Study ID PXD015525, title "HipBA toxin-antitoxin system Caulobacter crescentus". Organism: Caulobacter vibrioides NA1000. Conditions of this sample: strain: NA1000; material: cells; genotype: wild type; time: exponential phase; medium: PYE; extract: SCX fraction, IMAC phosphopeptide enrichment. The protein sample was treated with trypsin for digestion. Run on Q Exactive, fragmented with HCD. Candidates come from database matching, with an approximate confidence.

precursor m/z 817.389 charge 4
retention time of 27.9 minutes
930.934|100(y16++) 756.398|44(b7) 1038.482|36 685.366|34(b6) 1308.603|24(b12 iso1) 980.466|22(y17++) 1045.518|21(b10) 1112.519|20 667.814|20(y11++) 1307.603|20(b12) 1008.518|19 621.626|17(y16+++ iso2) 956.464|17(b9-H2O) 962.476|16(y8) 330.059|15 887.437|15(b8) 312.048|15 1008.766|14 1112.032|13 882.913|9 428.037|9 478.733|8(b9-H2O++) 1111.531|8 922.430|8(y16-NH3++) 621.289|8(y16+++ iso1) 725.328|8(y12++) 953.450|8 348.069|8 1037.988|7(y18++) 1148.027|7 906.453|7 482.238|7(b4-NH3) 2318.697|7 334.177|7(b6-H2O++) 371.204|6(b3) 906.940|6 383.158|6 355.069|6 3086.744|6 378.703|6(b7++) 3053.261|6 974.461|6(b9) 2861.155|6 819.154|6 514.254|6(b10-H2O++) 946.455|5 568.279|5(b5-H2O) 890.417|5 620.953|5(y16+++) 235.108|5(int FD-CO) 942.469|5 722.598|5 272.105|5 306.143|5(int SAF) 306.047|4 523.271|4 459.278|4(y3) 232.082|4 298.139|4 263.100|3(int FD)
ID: RVDQSVAMSAFDVPSNLDAWDGYPADRQR, probability 0.90
Calculated monoisotopic mass: 3265.5211 Da; Explained intensity: 62%; Bond coverage: 13 of 28; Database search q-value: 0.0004; From protein: Alkaline phosphatase (CCNA_00487, A0A0H3C5Z5); Position in protein: 407-435; Precursor neutral mass: 3265.527 Da